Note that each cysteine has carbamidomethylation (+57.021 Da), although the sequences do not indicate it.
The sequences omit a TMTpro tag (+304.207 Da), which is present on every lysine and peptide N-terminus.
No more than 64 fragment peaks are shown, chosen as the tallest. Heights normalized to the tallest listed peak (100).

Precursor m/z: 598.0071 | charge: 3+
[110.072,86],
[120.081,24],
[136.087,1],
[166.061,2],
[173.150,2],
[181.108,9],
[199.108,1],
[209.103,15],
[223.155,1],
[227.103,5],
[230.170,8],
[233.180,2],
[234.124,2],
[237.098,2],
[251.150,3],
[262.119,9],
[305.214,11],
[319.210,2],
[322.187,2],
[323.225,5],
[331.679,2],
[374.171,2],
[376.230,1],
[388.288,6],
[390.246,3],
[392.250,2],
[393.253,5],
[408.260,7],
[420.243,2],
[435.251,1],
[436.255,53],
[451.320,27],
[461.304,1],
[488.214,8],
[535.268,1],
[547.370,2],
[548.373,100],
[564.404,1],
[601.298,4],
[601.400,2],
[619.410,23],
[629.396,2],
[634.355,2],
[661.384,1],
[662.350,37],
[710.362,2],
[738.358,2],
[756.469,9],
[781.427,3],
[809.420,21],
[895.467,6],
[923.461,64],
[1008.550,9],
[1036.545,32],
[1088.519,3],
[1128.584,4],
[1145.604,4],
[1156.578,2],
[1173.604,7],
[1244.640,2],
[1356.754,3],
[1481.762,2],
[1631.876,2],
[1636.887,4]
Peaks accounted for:
ion	m/z
y1	451.32
y2	548.37
y3	619.41
y4	756.47
y9	1356.75
b1	436.26
b3	662.35
b4	809.42
b5	923.46
b6	1036.55
b7	1173.60
b8	1244.64
y3-18	601.40
b7-17	1156.58
a1	408.26
a3	634.36
a4	781.43
a5	895.47
a6	1008.55
a7	1145.60
internal HA-28	181.11
internal PE-28	199.11
internal HA	209.10
internal IH-28	223.16
internal PE	227.10
internal FN-28	234.12
internal IH	251.15
internal FN	262.12
internal IHA	322.19
internal PEF	374.17
internal PEFN	488.21
internal PEFNI	601.30
internal PEFNIH	738.36
imm. H	110.07
imm. F	120.08
tag ion	305.21
Proposed peptide: MPEFNIHAPK
Certainty: 0.99
Elemental formula: C70[13C]14H132N16[15N]4O20S; Calculated mass: 1790.9999 Da; Backbone bonds with an ion: 8 of 9; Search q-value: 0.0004; Species: Python bivittatus; Neutral mass: 1790.999 Da; Order not fixed by the main ion series: P2-E3

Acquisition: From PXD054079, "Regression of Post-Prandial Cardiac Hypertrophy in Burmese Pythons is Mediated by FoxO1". Derived from Python bivittatus. Recorded for this sample: material: heart ventricle tissue; mixed: pooled feeding timepoints (TMT multiplex). Digestion was done with trypsin. These spectra were measured on Q Exactive HF-X. Fragments with a clear isotope pattern were recalculated as singly charged ions.